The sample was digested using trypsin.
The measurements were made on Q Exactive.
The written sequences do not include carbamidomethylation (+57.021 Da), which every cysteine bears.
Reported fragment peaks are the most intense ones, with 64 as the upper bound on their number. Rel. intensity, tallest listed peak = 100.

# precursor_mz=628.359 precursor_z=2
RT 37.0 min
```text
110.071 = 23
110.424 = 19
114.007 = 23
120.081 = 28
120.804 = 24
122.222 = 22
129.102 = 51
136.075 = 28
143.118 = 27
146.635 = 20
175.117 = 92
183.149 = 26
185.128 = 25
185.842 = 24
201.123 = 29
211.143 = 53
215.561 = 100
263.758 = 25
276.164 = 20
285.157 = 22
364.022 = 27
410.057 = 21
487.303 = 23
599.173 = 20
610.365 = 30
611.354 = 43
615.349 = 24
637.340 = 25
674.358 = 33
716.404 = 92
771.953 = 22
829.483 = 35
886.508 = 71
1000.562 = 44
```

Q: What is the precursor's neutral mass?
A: The value is 1254.703 Da, the product of (m/z − 1.00728) and 2.

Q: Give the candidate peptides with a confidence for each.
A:
#1 VGVNGLTQQLAR - near certain

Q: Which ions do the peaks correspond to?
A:
y1	175.12
y6	716.40
y8	886.51
a2	129.10
y9	1000.56
y7	829.48
y5	615.35
y4	487.30
internal NGL	285.16

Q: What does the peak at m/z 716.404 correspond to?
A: The ion y6 accounts for m/z 716.404: the last 6 residues (TQQLAR), charge 1+.

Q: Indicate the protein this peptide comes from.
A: Uncharacterized oxidoreductase Rv0769 (Rv0769, P9WGQ9), residues 158 to 169.